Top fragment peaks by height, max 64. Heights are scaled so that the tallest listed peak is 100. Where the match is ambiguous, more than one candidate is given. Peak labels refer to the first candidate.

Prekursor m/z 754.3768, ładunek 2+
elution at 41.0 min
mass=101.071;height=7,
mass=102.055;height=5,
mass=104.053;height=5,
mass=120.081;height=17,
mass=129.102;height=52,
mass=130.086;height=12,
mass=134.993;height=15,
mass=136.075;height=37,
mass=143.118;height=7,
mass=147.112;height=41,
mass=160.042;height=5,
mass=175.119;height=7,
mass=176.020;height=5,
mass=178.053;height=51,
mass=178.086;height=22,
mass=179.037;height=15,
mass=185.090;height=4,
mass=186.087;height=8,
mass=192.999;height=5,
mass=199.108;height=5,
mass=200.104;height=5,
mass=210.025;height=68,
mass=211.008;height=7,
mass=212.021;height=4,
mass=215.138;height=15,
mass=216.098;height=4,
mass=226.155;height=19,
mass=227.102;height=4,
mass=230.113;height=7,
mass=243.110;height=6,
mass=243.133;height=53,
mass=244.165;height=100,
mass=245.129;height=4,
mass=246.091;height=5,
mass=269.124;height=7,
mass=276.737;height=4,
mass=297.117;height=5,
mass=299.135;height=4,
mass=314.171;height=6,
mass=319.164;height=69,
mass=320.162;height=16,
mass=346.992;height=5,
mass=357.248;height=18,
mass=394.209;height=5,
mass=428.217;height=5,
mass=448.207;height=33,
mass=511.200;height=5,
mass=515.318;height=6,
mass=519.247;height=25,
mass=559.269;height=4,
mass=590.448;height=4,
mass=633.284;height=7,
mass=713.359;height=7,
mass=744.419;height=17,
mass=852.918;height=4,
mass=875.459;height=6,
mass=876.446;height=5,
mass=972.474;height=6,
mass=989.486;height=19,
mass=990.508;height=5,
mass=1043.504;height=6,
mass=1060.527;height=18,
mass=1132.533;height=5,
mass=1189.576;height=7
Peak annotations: 147.112 is y1, 244.165 is y2, 357.248 is y3, 515.318 is y5, 744.419 is y7, 875.459 is y8, 1060.527 is y10, 1189.576 is y11, 319.164 is b2, 448.207 is b3, 519.247 is b4, 633.284 is b5, 129.102 is y1-H2O, 130.086 is y1-NH3, 226.155 is y2-H2O, 972.474 is y9-NH3, 1043.504 is y10-NH3, 178.086 is a1, 186.087 is int AN, 215.138 is int LE-CO, 216.098 is int QS, 230.113 is int TQ, 243.133 is int LE, 246.091 is int NM, 314.171 is int LEA, 101.071 is Q immonium, 102.055 is E immonium, 104.053 is M immonium, 136.075 is Y immonium
Candidate: (ac)-YLEANMTQSALPK
ID confidence: 0.99
Could also be: none found
Modified residues: acetylation on the N-terminus
Calculated mass: 1506.7388 Da
Precursor error: +0.1 ppm
Protein match: Obg-like ATPase 1 (OLA1, Q9NTK5)
Taxon: Homo sapiens
Observed mass: 1506.739 Da
Order not fixed by the main ion series: Y1-L2, T7-Q8, S9-A10

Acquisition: Taxonomy: Homo sapiens. The sample: run type: fraction series; material: post-mortem brain tissue; clinical group: dementia; fraction: ERLIC fraction 06. Peptides were generated by digestion with trypsin. The fragments were produced by HCD.